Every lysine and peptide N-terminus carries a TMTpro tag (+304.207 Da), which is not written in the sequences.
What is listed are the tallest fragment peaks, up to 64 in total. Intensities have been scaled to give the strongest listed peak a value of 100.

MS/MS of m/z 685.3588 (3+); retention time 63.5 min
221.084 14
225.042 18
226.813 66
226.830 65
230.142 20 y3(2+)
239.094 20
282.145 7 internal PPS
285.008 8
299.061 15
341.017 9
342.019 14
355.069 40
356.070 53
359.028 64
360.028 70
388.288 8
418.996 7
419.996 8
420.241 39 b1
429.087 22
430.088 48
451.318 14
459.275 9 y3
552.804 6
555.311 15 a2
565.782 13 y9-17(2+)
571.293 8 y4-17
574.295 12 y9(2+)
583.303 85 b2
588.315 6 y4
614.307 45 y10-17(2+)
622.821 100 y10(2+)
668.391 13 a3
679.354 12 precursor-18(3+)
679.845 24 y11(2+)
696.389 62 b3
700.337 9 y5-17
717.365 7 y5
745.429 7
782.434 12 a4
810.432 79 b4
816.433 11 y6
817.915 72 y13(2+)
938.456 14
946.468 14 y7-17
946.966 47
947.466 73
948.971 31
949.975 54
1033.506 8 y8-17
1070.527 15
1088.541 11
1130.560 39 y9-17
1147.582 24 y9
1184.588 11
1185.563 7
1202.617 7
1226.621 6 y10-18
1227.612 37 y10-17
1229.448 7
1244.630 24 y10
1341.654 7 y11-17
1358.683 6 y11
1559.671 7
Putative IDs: {"DYINPPSFVEEQRR": "confident"}
Modified residues: only the fixed ones | Molecular formula: C85[13C]7H141N23[15N]2O28 | Share of listed intensity explained: 49% | Backbone bonds with an ion: 9 of 13 | From protein: Putative sporulation protein R (Bd0231, Q6MR68) | Taxon: Bdellovibrio bacteriovorus | Measured neutral mass: 2053.055 Da

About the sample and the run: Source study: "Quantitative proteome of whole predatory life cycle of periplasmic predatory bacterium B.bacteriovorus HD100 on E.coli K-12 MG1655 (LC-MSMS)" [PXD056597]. Sampled organism(s): Bdellovibrio bacteriovorus HD100. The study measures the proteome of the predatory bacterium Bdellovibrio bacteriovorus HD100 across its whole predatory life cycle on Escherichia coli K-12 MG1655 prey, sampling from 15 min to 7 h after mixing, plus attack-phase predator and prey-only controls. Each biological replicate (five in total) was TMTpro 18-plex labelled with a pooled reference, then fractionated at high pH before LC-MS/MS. The peptides come from proteins digested with trypsin. The mass spectrometer used for acquisition was Orbitrap Fusion Lumos.